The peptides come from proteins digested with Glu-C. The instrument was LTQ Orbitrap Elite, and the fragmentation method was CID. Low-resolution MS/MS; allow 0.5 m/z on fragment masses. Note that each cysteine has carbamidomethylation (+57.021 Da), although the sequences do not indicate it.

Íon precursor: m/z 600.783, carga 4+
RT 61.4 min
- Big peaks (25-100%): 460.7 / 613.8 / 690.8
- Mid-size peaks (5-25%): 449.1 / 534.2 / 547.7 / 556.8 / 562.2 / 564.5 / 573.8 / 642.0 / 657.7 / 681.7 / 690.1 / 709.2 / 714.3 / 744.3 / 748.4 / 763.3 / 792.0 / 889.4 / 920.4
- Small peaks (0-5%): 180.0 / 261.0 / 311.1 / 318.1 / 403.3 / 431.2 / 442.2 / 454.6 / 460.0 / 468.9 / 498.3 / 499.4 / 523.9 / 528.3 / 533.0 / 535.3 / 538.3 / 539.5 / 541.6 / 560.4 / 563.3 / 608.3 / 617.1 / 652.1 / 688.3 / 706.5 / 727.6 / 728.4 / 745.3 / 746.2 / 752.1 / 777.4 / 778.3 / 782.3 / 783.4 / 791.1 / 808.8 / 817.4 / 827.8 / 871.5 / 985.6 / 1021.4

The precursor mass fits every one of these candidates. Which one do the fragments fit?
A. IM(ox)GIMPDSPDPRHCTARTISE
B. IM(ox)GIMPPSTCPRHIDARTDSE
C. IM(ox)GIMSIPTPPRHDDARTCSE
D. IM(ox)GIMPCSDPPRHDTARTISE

Answer: D

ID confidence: 98%
Ion assignments: 449.1 (y4), 777.4 (y7), 642.0 (y11++), 690.8 (y12++), 460.7 (y12+++), 871.5 (y15++), 920.4 (y16++), 613.8 (y16+++), 985.6 (y17++), 657.7 (y17+++), 714.3 (y19+++), 261.0 (b2), 318.1 (b3), 562.2 (b5), 1021.4 (b9), 681.7 (y12-H2O++ or y12-NH3++), 563.3 (b5 iso1)